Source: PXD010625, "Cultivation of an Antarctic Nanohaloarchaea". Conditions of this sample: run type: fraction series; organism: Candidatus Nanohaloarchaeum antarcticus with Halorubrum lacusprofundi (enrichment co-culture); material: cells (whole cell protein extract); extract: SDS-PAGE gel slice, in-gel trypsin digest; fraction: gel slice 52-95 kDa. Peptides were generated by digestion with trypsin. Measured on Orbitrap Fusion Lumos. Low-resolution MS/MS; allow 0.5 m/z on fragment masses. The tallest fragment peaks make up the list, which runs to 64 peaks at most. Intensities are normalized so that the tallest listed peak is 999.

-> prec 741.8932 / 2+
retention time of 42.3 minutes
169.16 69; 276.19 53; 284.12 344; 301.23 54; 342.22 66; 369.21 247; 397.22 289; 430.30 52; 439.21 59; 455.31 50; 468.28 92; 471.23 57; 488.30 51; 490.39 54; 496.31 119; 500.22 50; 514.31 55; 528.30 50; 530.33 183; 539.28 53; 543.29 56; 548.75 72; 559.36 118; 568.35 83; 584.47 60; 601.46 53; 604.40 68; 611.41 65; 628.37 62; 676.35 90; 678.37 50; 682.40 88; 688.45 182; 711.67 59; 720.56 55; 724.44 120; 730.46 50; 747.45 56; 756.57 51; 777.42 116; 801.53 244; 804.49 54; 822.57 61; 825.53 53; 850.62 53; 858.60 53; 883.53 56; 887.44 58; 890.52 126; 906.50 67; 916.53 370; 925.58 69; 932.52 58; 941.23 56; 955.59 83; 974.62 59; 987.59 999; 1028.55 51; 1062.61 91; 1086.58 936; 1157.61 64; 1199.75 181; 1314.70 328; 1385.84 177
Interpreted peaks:
  169.16 b2
  284.12 b3
  369.21 a4
  397.22 b4
  468.28 a5
  471.23 y4-NH3
  488.30 y4
  496.31 b5
  539.28 a6
  559.36 y5
  682.40 b7
  688.45 y6
  777.42 b8-H2O
  801.53 y7
  906.50 b9-H2O
  916.53 y8
  987.59 y9
  1086.58 y10
  1199.75 y11
  1314.70 y12
  1385.84 y13
Candidate sequences:
  PADIVADLEAAIER (confidence 0.99)
PTMs: none | Elemental formula: C64H107N17O23 | Theoretical neutral mass: 1481.7726 Da | Error: -0.5 ppm | Bonds covered: 10 of 13 | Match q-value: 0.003 | Neutral mass: 1481.772 Da | Order not fixed by the main ion series: A11-R14